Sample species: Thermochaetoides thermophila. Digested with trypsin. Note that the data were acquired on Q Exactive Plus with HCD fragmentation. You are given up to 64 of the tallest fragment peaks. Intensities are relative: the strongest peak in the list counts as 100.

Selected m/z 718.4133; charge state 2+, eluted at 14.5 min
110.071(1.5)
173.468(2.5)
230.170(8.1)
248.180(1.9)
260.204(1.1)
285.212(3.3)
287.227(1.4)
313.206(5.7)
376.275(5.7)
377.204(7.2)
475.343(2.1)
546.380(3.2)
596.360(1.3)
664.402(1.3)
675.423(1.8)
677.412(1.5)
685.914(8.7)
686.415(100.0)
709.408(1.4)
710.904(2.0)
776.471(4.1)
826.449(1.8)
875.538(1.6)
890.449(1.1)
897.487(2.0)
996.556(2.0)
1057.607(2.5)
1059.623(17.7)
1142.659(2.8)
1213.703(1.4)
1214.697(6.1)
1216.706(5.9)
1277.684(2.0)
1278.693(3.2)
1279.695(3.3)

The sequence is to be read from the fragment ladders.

Charge 2+ and m/z 718.4133 put the neutral mass of the precursor at 1434.812 Da.

y ladder from the C-terminus, baseline water + proton = 19.018:
y1 376.275: +357.257 = K(+229.16)
y2 475.343: +99.068 = V
y3 546.380: +71.037 = A
y4 675.423: +129.043 = E
y5 776.471: +101.048 = T
y6 875.538: +99.067 = V
y8 1059.623: +184.085 = maybe P + S; order not shown
From the last y ion up to MH+: 376.20 = M(+15.99) with the terminal +229.16

b series, reading in from the N-terminus, initial value a proton (1.007):
b1 377.204: +376.197 = M(+15.99) with the terminal +229.16
b? 890.449: +513.245 = residues not identified by this step
End of the b ladder to MH+ - H2O: 527.36 = residues not identified by this step

Sequence with mass gaps: [+229.1629]-M[+15.9949]{184.085}VTEAVK[+229.1629].

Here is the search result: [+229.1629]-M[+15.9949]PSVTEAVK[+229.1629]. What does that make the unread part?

- PS: calculated 184.085, observed 184.085
The peptide's calculated mass is 1434.816 Da.

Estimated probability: 99%
Ions assigned:
intact tag 230.170
y1 376.275
b1 377.204
y2 475.343
y3 546.380
b4-CH4SO 596.360
y4 675.423
prec-CH4SO²⁺ 686.415
prec-H2O²⁺ 709.408
y5 776.471
b6-CH4SO 826.449
y6 875.538
b6 890.449
b7-CH4SO 897.487
b8-CH4SO 996.556
y8 1059.623